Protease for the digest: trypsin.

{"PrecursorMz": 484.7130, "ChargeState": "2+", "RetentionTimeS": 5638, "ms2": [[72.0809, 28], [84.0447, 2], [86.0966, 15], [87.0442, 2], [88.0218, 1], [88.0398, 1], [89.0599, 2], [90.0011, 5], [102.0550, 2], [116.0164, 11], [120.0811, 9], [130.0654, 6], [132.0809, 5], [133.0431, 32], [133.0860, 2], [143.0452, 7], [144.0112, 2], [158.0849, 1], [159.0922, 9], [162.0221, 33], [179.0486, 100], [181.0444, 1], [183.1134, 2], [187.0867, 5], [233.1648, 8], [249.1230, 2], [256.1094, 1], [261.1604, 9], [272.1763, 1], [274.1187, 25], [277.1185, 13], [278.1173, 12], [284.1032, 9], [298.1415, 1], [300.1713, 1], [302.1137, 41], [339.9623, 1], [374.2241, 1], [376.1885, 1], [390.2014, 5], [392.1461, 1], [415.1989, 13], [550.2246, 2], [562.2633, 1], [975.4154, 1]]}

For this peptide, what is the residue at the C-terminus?
Cysteine, written C.

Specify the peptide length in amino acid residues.
7 residues.

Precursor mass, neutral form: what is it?
967.411 Da, the result of (m/z minus 1.00728) times 2.

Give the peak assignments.
y1 at 179.0486, y2 at 278.1173, b2 at 302.1137, b3 at 415.1989, b4 at 562.2633, b2-H2O at 284.1032, a1 at 88.0398, a2 at 274.1187, internal IF-CO at 233.1648, internal FE-CO at 249.1230, internal IF at 261.1604, internal WI-CO at 272.1763, internal FE at 277.1185, internal WI at 300.1713, internal FEV at 376.1885, internal IFE at 390.2014, imm(V) at 72.0809, imm(E-H2O) at 84.0447, imm(L/I) at 86.0966, imm(E) at 102.0550, imm(F) at 120.0811, imm(C(cam)) at 133.0431, imm(W) at 159.0922

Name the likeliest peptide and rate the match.
DWIFEVC[Carbamidomethyl]
Confidence in the match: secure

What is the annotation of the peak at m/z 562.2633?
The ion b4 gives the peak at m/z 562.2633; it corresponds to the first 4 residues (DWIF), charge 1+.

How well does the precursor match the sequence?
Compared with the calculated m/z (484.7128), the error amounts to +0.5 ppm.

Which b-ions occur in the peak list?
b2, b3 and b4.